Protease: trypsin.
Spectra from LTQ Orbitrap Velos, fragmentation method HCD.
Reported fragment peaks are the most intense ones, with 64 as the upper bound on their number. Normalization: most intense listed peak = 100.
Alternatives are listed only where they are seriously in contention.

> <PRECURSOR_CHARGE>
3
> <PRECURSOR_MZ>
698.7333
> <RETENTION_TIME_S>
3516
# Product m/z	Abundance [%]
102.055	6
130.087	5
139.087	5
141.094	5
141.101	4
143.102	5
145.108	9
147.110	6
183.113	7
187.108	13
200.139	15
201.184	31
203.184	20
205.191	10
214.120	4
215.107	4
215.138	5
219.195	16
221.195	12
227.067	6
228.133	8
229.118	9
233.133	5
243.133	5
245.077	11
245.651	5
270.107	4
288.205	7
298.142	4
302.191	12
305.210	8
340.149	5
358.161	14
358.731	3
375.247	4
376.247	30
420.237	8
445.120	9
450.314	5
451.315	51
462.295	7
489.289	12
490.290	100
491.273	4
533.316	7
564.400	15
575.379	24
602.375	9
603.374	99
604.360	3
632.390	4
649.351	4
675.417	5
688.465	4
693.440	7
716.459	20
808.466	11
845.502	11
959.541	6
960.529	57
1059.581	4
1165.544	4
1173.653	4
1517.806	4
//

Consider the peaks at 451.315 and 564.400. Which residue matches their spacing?
The peaks are 113.085 apart, matching leucine or isoleucine (L/I) with residue mass 113.084.

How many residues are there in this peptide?
Peptide length = 13 residues.

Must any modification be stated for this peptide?
The answer is yes: an iTRAQ 8-plex tag on the N-terminus and an iTRAQ 8-plex tag on K13.

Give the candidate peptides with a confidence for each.
(+304.21)-ANILEDVNLDELK(+304.21)
Estimated confidence: 0.99
Competing matches: -

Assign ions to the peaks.
451.32 → y(1)
564.40 → y(2)
693.44 → y(3)
808.47 → y(4)
376.25 → b(1)
490.29 → b(2)
603.37 → b(3)
716.46 → b(4)
845.50 → b(5)
960.53 → b(6)
1059.58 → b(7)
462.30 → a(2)
575.38 → a(3)
688.47 → a(4)
200.14 → NI-CO internal
214.12 → VN internal
215.14 → LE-CO internal
227.07 → ED-H2O internal
228.13 → NI internal
229.12 → LD internal
243.13 → LE internal
245.08 → ED internal
340.15 → LED-H2O internal
358.16 → LED internal
102.06 → E immonium
305.21 → tag ion

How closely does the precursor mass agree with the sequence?
Theory gives m/z 698.7349; the error is then -2.3 ppm.

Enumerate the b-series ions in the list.
b1, b2, b3, b4, b5, b6 and b7.